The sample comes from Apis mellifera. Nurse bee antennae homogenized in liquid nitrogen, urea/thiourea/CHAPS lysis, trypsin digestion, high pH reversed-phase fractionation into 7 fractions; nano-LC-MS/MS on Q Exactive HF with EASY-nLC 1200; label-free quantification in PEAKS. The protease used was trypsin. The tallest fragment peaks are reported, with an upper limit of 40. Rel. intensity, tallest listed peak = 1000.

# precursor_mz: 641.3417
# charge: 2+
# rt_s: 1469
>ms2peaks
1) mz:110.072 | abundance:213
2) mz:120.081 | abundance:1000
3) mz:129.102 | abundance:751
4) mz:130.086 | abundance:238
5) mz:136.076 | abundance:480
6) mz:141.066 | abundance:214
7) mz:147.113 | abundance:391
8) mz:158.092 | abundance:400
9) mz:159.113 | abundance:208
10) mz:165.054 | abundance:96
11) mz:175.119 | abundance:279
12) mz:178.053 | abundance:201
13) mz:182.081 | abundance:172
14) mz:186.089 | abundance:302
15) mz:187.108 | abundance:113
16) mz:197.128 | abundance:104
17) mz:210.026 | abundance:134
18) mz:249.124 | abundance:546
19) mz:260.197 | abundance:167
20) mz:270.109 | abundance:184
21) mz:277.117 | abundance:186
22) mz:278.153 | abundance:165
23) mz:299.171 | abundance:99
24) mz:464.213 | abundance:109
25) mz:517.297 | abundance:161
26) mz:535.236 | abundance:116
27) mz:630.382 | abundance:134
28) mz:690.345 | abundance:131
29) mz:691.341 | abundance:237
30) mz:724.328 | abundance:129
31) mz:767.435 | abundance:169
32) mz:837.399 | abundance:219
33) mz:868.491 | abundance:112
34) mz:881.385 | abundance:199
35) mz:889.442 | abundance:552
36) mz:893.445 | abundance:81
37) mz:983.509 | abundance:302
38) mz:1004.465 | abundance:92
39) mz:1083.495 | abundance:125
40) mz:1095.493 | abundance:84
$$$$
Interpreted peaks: y1 (147.113), y2 (260.197), y4 (517.297), y5 (630.382), y6 (767.435), y7 (868.491), y8 (983.509), b2 (186.089), b3 (299.171), b8 (893.445), y1-H2O (129.102), y1-NH3 (130.086), b9-H2O (1004.465), a2 (158.092), immonium H (110.072)
Proposed peptide: NALDTHIQEIK
Match probability: 99%
Formula: C55H92N16O19; Explained intensity: 38%; Cleavages seen: 9 of 10; Residues the ladder does not order: N1-A2